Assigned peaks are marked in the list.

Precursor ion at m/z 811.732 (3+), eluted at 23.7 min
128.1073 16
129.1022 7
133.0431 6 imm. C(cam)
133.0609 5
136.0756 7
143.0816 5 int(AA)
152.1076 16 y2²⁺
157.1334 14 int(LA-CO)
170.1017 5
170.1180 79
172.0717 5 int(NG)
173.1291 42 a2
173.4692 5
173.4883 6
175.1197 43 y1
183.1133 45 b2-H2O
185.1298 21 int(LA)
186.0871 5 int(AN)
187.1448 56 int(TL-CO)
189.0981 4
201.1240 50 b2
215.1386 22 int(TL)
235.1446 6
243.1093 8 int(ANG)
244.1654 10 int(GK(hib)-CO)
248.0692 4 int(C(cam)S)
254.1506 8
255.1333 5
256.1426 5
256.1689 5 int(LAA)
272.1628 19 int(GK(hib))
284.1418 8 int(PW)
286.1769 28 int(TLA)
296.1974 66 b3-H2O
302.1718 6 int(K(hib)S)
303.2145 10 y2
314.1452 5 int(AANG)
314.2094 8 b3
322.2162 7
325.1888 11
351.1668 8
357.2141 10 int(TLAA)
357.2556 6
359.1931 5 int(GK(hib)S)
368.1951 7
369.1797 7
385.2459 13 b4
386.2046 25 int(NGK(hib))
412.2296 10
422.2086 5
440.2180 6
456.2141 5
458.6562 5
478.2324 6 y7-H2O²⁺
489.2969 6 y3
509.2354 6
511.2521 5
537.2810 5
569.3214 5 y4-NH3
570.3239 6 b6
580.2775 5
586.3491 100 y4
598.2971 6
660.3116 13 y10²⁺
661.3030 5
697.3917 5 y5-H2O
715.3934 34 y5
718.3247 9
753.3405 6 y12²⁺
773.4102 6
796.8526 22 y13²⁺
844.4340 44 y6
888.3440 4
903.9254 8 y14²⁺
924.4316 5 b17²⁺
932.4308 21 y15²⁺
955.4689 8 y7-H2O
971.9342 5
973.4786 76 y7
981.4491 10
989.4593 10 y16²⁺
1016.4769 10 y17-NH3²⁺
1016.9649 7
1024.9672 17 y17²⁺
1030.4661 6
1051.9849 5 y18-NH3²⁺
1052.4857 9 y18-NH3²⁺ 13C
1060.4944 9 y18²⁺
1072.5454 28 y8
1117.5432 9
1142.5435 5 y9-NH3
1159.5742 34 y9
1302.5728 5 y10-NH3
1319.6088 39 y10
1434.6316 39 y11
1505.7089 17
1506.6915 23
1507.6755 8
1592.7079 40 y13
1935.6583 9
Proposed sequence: VTLAANGK(hib)SADC(cam)SVEEEPWKR
Confidence: 0.90
Modifications: hydroxyisobutyrylation on K8 and carbamidomethylation on C12
Chemical formula: C103H165N29O37S
Explained intensity: 75%
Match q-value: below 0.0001
Protein's organism: Mus musculus
Stretches of unproven order: V1-T2

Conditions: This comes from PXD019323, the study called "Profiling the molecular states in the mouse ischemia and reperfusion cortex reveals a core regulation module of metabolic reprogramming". The origin of the sample is Mus musculus. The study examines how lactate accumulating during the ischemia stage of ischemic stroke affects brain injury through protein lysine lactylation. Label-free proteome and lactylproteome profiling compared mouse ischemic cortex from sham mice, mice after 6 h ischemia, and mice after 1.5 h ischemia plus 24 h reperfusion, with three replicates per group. The peptides come from proteins digested with trypsin. Instrument used: Q Exactive Plus. Fragmentation used: HCD.